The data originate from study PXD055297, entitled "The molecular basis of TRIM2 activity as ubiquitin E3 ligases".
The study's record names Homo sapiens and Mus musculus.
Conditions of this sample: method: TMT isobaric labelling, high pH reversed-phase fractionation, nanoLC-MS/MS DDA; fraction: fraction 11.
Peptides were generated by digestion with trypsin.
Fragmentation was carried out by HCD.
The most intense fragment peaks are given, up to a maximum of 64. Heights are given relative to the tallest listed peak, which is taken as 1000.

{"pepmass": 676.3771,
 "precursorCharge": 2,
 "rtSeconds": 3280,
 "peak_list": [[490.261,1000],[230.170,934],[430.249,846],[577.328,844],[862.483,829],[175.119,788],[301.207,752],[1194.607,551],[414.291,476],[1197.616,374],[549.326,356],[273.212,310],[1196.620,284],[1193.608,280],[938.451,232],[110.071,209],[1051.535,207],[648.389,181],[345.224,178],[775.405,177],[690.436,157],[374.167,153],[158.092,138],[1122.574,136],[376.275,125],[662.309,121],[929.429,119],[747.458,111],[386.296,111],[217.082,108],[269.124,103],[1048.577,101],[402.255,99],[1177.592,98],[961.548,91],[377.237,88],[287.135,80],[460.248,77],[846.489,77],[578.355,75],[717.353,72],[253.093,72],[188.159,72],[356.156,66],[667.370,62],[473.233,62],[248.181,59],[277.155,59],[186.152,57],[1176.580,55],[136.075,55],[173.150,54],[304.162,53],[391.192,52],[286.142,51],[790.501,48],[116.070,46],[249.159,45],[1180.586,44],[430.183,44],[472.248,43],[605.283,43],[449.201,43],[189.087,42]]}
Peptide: (+229.16)-ALYLGDVSER, very strong, 99%
Modifications: a TMT 6/10/11-plex tag on the N-terminus
Monoisotopic mass: 1350.7346 Da
Error: +3.7 ppm
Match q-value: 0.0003
Termini: one end was not made by the enzyme
Order not shown by the fragments: Y3-L4
Ion assignments:
  175.119 y1
  304.162 y2
  391.192 y3
  490.261 y4
  605.283 y5
  662.309 y6
  938.451 y8
  1051.535 y9
  301.207 b1
  414.291 b2
  690.436 b4
  747.458 b5
  862.483 b6
  961.548 b7
  1048.577 b8
  158.092 y1-NH3
  287.135 y2-NH3
  374.167 y3-NH3
  472.248 y4-H2O
  473.233 y4-NH3
  273.212 a1
  386.296 a2
  667.370 p-H2O++
  189.087 SE-CO internal
  217.082 SE internal
  249.159 LY-CO internal
  277.155 LY internal
  449.201 YLGD internal
  136.075 imm Y
  230.170 cleaved tag